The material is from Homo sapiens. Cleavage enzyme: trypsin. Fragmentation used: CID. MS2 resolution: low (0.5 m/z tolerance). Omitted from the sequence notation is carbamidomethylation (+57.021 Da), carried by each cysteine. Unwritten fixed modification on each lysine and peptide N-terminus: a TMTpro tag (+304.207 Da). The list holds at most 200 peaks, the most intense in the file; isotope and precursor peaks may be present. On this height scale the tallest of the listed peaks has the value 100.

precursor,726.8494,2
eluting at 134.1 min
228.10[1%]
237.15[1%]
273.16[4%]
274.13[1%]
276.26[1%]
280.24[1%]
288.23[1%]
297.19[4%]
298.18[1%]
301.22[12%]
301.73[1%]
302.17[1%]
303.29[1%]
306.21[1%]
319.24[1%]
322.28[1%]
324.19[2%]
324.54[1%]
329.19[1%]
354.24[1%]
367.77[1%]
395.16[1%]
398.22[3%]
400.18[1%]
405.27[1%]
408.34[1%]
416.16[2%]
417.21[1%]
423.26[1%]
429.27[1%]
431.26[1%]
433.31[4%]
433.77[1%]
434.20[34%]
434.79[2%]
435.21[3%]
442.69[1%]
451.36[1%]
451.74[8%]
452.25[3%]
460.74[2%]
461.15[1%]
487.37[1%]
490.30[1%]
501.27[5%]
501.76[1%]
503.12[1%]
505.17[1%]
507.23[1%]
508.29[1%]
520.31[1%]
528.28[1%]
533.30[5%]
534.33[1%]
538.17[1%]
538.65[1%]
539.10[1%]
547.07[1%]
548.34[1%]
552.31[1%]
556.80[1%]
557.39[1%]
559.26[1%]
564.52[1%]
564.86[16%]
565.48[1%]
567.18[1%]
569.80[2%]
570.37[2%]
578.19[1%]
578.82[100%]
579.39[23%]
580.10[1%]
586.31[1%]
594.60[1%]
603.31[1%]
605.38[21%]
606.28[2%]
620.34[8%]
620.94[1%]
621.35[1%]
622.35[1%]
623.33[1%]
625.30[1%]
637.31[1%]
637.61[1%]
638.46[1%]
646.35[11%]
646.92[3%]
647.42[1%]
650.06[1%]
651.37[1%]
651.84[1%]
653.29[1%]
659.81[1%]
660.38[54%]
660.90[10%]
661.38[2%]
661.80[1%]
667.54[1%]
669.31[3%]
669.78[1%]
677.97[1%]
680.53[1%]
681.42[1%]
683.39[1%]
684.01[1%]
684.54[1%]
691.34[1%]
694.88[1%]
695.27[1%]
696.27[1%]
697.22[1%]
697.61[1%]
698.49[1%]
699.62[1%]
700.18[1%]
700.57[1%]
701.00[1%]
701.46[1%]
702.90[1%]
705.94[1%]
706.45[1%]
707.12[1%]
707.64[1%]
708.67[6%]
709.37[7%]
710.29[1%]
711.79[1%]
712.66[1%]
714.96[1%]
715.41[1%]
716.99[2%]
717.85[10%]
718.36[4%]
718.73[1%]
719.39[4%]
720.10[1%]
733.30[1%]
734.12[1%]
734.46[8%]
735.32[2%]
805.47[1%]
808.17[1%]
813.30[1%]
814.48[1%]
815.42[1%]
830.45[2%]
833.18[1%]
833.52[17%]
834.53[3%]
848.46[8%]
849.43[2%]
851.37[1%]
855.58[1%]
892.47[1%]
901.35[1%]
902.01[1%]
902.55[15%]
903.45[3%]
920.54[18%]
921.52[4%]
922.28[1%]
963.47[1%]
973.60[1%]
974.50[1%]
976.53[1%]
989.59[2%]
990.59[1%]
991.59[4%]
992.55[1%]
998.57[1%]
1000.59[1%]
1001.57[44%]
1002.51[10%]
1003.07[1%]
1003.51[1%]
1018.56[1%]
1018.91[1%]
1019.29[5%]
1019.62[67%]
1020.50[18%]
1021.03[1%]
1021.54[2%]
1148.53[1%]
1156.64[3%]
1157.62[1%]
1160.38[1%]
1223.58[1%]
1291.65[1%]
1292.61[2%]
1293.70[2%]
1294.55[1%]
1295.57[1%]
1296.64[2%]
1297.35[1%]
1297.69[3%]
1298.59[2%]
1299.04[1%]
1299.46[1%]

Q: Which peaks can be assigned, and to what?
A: 297.19 y2, 433.31 b1, 434.20 y3, 533.30 y4, 534.33 y4 isotope, 578.82 b8++, 605.38 b3, 606.28 b3 isotope, 620.34 y5, 660.38 b9++, 717.85 parent-H2O++, 719.39 y6, 734.46 b4, 735.32 b4 isotope, 833.52 b5, 834.53 b5 isotope, 848.46 y7, 849.43 y7 isotope, 902.55 b6-H2O, 920.54 b6, 921.52 b6 isotope, 991.59 a7, 1001.57 b7-H2O, 1019.62 b7, 1020.50 y9, 1156.64 b8, 1157.62 b8 isotope

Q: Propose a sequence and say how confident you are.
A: QGDEVSVHYD (confidence 99%)

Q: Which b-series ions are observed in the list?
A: b1, b3, b4, b5, b6, b7, b8 and b9.

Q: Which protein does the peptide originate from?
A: Methylcrotonoyl-CoA carboxylase subunit alpha, mitochondrial (MCCC1, Q96RQ3), residues 422 to 431.

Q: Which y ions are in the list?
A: y2, y3, y4, y5, y6, y7 and y9.

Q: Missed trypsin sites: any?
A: There are none.